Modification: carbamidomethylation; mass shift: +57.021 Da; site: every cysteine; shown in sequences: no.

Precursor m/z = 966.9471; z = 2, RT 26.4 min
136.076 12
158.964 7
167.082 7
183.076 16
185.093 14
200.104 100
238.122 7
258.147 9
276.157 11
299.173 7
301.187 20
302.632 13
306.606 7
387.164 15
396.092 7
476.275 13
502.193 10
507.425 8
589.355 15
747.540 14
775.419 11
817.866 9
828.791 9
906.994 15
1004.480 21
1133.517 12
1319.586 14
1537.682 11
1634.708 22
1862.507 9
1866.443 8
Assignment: AQVPSMGEEGGDADLSIEK
Confidence: firm
Modifications: none
Molecular formula: C79H129N21O33S
Calculated mass: 1931.8782 Da
Observed mass: 1931.880 Da
Labelled peaks:
136.076 12 unassigned
158.964 7 unassigned
167.082 7 int PS-H2O
183.076 16 b2-NH3
185.093 14 int PS
200.104 100 b2
238.122 7 unassigned
258.147 9 y2-H2O
276.157 11 y2
299.173 7 b3
301.187 20 unassigned
302.632 13 unassigned
306.606 7 unassigned
387.164 15 unassigned
396.092 7 unassigned
476.275 13 y4
502.193 10 int PSMGE
507.425 8 unassigned
589.355 15 y5
747.540 14 unassigned
775.419 11 y7
817.866 9 y16++
828.791 9 unassigned
906.994 15 unassigned
1004.480 21 y10
1133.517 12 y11
1319.586 14 y13
1537.682 11 y15
1634.708 22 y16
1862.507 9 unassigned
1866.443 8 unassigned

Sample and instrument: Digestion enzyme: trypsin. Mass spectrometer: Q Exactive HF. Fragmentation method: HCD.